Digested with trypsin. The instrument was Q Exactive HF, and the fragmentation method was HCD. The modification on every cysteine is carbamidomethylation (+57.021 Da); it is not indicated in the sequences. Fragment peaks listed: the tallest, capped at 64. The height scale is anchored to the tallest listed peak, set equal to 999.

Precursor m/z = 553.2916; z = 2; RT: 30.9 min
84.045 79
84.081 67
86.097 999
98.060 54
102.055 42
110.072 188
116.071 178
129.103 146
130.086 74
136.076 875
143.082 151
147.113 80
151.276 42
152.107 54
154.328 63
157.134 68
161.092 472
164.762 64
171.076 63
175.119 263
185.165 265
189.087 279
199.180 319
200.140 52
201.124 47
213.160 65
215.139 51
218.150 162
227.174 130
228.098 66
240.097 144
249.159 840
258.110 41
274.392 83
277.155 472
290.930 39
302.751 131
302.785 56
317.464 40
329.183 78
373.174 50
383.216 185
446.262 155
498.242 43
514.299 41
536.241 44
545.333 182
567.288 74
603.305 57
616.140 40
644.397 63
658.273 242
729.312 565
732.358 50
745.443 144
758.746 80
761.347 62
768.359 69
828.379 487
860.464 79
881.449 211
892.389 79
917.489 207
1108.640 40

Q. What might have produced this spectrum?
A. TSGDTVVVEAK
Probability: 99%

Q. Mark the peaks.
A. 161.092 -> a2, 189.087 -> b2, 917.489 -> y9, 545.333 -> y5, 218.150 -> y2, 446.262 -> y4, 129.103 -> y1-H2O, 745.443 -> y7, 147.113 -> y1, 84.045 -> immonium E-H2O, 860.464 -> y8, 329.183 -> y3-H2O, 130.086 -> y1-NH3, 84.081 -> immonium K-NH3, 228.098 -> b3-H2O, 644.397 -> y6, 171.076 -> b2-H2O, 200.140 -> y2-H2O, 373.174 -> internal GDTV, 201.124 -> y2-NH3, 102.055 -> immonium E